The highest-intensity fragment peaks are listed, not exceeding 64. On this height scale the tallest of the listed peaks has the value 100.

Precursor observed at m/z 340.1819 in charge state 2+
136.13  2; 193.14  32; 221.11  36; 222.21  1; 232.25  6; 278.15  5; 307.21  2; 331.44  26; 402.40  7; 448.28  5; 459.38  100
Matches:
* GYGGLGR | 0.50
* GYGGIGR | 0.50
I/L variants: identical fragment masses.
Peak assignments for the leading candidate:
imm(Y)	136.13
a2	193.14
b2	221.11
y2	232.25
b3	278.15
parent-H2O++	331.44
y4	402.40
b5	448.28
y5	459.38

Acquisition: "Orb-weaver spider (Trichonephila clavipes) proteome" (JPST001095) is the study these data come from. The sample was prepared from Trichonephila clavipes. Sample conditions: material: dragline silk. Digestion: trypsin. Instrument used: LTQ Orbitrap. Expect fragment mass errors of up to 0.5 m/z.